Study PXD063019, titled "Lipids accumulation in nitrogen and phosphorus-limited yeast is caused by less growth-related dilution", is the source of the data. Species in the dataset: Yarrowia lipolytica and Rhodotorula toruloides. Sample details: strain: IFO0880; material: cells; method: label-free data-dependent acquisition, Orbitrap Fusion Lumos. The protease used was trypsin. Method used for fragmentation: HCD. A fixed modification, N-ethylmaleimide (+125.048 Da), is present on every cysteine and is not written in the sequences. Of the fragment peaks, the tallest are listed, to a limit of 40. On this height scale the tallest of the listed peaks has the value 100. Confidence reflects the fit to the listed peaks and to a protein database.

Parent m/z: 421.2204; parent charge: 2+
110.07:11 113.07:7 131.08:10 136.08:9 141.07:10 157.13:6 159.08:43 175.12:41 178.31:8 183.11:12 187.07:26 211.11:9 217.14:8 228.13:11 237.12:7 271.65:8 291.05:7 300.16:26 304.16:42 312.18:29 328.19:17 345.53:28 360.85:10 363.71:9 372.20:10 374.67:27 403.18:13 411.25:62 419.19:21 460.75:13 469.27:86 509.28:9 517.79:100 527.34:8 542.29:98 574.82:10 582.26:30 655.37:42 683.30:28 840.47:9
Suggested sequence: DALMVHR - very strong, 99%
Molecular formula: C35H60N12O10S | Calculated mass: 840.4276 Da | Mass error: -1.6 ppm | Cleavages seen: 6 of 6 | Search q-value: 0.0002 | Neutral mass: 840.426 Da | Order not shown by the fragments: none
Interpreted peaks:
542.29	y_4
411.25	y_3
159.08	a_2
655.37	y_5
175.12	y_1
312.18	y_2
300.16	b_3
187.07	b_2
328.19	y_5++
110.07	immonium H
363.71	y_6++
271.65	y_4++